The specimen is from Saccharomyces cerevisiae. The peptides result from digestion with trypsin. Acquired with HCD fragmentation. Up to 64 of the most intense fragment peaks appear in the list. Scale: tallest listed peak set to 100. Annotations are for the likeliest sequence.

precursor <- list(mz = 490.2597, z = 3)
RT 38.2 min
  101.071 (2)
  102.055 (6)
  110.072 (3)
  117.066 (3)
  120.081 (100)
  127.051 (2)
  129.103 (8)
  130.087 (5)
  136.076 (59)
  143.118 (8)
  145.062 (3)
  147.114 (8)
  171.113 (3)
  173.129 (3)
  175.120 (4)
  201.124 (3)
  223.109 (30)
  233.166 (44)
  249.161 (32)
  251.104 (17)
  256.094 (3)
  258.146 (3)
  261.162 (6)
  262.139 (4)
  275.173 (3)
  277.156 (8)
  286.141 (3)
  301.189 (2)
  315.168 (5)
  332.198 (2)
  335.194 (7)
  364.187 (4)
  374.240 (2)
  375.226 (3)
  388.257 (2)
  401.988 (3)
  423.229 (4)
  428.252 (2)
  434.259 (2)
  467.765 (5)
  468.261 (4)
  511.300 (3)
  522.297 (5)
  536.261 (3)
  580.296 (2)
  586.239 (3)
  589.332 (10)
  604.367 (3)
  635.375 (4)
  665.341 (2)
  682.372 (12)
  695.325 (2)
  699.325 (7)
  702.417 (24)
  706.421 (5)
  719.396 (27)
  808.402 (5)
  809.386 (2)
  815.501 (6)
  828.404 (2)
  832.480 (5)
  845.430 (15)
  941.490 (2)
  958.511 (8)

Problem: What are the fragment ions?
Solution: 147.114 is y(1); 374.240 is y(3); 511.300 is y(4); 682.372 is y(6); 845.430 is y(7); 958.511 is y(8); 261.162 is b(2); 129.103 is y(1)-H2O; 130.087 is y(1)-NH3; 665.341 is y(6)-NH3; 828.404 is y(7)-NH3; 941.490 is y(8)-NH3; 233.166 is a(2); 173.129 is int(IS-CO); 201.124 is int(IS); 223.109 is int(SY-CO); 249.161 is int(YL-CO); 251.104 is int(SY); 277.156 is int(YL); 364.187 is int(ISY); 110.072 is imm(H); 120.081 is imm(F); 136.076 is imm(Y)

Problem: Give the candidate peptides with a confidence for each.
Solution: FISYLYGNHNIK (near certain)

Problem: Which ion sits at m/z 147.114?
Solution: That peak, m/z 147.114, is y(1): the last residue (K), charge 1+.

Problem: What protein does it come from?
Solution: Asparagine--tRNA ligase, mitochondrial (SLM5, P25345), residues 466 to 477.

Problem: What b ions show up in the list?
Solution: b2.